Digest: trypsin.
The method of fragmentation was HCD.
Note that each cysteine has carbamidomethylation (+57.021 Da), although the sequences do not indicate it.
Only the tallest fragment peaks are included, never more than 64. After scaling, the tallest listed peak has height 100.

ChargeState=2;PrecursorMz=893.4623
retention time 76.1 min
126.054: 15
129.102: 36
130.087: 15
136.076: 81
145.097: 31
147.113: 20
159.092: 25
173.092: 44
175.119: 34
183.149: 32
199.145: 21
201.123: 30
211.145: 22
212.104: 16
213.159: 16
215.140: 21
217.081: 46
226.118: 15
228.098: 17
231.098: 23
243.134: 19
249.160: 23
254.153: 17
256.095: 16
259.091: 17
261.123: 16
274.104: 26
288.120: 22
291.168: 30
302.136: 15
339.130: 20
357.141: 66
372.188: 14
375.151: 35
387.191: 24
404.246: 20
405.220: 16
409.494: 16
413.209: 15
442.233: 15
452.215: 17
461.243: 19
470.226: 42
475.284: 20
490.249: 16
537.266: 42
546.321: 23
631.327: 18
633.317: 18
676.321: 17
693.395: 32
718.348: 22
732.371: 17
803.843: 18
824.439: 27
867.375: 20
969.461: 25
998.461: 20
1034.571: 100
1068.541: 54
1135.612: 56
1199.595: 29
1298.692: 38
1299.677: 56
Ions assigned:
y_10 1034.57
imm(Y) 136.08
b_4-H2O 357.14
y_11 1135.61
b_2 217.08
b_5-H2O 470.23
y_12 1298.69
y_1-H2O 129.10
b_4 375.15
y_7 693.40
y_3 291.17
y_8 824.44
b_3 274.10
y_6 546.32
y_4 404.25
y_5 475.28
y_1 147.11
internal-PLMFAA 631.33
b_3-H2O 256.10
y_1-NH3 130.09
Rank 1: TDGTLYTPLMFAALSGK - 99%
Molecular formula: C81H128N18O25S; Mass error: +4.6 ppm; Explained intensity: 43%; Precursor neutral mass: 1784.910 Da